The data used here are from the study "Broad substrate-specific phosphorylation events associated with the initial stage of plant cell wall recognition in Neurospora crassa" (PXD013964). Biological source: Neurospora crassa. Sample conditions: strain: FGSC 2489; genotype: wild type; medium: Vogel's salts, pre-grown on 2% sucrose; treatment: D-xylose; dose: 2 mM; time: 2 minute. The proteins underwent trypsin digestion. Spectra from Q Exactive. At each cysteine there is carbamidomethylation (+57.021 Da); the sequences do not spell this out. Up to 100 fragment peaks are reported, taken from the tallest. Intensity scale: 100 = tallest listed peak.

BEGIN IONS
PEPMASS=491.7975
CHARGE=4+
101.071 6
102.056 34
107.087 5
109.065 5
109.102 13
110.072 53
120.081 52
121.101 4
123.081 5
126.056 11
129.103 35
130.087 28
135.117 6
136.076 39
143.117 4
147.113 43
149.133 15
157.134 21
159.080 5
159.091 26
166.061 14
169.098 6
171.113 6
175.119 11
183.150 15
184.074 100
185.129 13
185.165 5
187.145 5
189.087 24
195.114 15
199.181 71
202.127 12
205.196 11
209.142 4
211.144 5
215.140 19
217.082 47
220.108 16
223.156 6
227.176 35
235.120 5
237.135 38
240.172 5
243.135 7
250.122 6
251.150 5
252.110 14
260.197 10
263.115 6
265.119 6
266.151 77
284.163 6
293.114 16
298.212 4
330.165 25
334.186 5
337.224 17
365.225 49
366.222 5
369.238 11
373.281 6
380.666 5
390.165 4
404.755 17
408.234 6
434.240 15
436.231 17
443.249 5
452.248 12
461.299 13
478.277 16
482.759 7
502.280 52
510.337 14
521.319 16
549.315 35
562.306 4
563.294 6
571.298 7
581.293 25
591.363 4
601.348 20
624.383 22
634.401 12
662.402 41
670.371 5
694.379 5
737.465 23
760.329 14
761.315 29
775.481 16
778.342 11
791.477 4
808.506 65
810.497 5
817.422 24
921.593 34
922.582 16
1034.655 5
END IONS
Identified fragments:
147.113: y1
260.197: y2
373.281: y3
187.145: y3^2
510.337: y4
624.383: y5
737.465: y6
369.238: y6^2
808.506: y7
404.755: y7^2
921.593: y8
461.299: y8^2
237.135: b2
334.186: b3
502.280: b5
601.348: b6
817.422: b8
129.103: y1-18
130.087: y1-17
791.477: y7-17
670.371: b7-18
209.142: a2
266.151: int PPA
298.212: int ILA
330.165: int SEI
436.231: int ALNH
443.249: int SEII
452.248: int PPAVS
478.277: int LNHI
581.293: int PPAVSE
102.056: E immonium
110.072: H immonium
Assignment: VHPPAVSEIILALNHIIK
Confidence: confident, 99%
Modifications: none; Error: -0.5 ppm; Matched intensity: 41%; Cleavages seen: 13 of 17; From protein: Uncharacterized protein (NCU09658, Q7S265); Taxon: Neurospora crassa; Observed mass: 1963.161 Da; Order not fixed by the main ion series: V1-H2, P4-A5, S7-E8